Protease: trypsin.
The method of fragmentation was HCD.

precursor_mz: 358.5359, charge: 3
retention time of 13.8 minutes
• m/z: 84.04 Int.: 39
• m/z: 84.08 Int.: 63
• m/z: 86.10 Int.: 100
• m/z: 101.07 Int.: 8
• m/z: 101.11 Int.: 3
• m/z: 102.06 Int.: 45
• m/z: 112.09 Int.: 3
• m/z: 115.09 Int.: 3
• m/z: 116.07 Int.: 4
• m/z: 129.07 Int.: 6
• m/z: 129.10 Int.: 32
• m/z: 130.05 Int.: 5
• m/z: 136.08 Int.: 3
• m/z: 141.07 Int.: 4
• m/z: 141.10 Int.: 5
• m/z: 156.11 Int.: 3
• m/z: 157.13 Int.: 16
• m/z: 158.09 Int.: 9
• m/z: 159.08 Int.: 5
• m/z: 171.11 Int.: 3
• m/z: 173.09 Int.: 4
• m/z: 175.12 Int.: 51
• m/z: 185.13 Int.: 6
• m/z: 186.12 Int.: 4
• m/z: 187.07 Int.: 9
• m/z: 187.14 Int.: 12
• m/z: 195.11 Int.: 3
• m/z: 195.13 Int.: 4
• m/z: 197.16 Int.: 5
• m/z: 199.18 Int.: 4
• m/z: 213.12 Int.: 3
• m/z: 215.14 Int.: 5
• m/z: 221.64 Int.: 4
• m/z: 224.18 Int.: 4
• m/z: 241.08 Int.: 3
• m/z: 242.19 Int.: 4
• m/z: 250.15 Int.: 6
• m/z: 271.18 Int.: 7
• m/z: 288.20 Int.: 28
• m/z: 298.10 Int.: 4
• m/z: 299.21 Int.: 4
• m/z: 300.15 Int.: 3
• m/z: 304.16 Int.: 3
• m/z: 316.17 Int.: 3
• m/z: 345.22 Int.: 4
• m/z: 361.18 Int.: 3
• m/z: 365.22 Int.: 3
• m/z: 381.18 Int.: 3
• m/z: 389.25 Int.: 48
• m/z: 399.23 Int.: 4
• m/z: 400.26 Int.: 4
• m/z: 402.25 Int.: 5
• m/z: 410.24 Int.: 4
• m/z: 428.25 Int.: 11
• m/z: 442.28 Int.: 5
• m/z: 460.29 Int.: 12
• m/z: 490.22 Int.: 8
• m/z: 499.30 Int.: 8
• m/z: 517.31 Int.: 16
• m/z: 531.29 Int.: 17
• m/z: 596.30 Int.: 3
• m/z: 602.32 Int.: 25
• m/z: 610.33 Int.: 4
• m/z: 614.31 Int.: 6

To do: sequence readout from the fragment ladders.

The precursor ion (m/z 358.5359, charge 3+) has a neutral mass of 1072.586 Da.

The y ladder begins at 19.018 (water plus a proton) and is read from the C-terminus:
y1 175.12: +156.10 = R
y2 288.20: +113.08 = L/I
y3 389.25: +101.05 = T
y4 460.29: +71.04 = A
y5 517.31: +57.02 = G
Last y ion to MH+: 556.28 = a gap, left open

b series | from N-terminus | start H+ (1.007):
b2 242.19: +241.18 = a gap that could be K + L/I
b3 299.21: +57.02 = G
b4 428.25: +129.04 = E
b ion 614.31: +186.06 = a gap that could be W, or A + D, or E + G

Across the two ladders, b 428.25 to the complement of y 517.31: 129.04 = E

From these steps alone: [241.18 Da]GEEGATLR. L stands for leucine or isoleucine, which have the same mass.

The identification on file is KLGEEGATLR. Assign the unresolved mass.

- KL: calculated 241.179, observed 241.18
Total: 1072.588 Da calculated, 1072.586 Da from the precursor.

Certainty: secure
Ion assignments: immonium E-H2O (84.04), immonium K-NH3 (84.08), immonium L/I (86.10), int. GA-CO (101.07), a1+ (101.11), immonium E (102.06), immonium R-NH3 (112.09), int. GA (129.07), b3-H2O++ (141.10), y1-NH3+ (158.09), int. GE-CO (159.08), int. LG (171.11), int. AT (173.09), y1+ (175.12), y3-H2O++ (186.12), int. GE (187.07), int. TL-CO (187.14), y3++ (195.13), int. TL (215.14), y4-H2O++ (221.64), b2-H2O+ (224.18), b2+ (242.19), y5-H2O++ (250.15), y2-NH3+ (271.18), y2+ (288.20), b3+ (299.21), int. LGE (300.15), y3+ (389.25), b4-H2O+ (410.24), b4+ (428.25), y4-H2O+ (442.28), y4+ (460.29), y5-H2O+ (499.30), y5+ (517.31), b6-H2O+ (596.30), b6+ (614.31)